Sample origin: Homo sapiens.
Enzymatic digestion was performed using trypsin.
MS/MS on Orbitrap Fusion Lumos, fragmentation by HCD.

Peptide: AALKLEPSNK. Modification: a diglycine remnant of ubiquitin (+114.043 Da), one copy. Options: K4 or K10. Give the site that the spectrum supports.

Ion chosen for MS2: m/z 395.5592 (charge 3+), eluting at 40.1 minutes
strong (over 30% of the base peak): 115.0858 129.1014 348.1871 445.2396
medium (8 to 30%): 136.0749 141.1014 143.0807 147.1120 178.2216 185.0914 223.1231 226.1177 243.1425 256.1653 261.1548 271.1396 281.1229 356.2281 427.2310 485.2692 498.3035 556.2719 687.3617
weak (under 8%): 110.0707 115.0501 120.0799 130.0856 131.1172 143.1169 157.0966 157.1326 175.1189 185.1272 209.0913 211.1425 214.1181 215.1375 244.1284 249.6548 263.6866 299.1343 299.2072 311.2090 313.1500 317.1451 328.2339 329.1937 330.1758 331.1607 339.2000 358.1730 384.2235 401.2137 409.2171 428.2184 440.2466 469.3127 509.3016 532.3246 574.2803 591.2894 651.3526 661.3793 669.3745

It is on K4, making the peptide AALK[GG]LEPSNK. Placement on K4 fits y4²⁺ at 223.1231, y3 at 348.1871 and y4 at 445.2396; placement on K10 does not.

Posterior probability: 0.99
What each peak is: a2 (115.0858); y1-H2O (129.1014); y1-NH3 (130.0856); b2 (143.0807); y1 (147.1120); internal PS-CO (157.0966); internal AL-CO (157.1326); internal PS (185.0914); internal AL (185.1272); y4-H2O²⁺ (214.1181); y4²⁺ (223.1231); y2-H2O (243.1425); y2-NH3 (244.1284); b4²⁺ (249.6548); b3 (256.1653); y2 (261.1548); internal PSN-H2O (281.1229); internal PSN (299.1343); internal LK[GG]-CO (328.2339); y3-H2O (330.1758); y3-NH3 (331.1607); y3 (348.1871); internal LK[GG] (356.2281); y4-H2O (427.2310); y4 (445.2396); internal LK[GG]L (469.3127); internal K[GG]LE (485.2692); b4 (498.3035); y5-H2O (556.2719); y5 (574.2803); y6 (687.3617)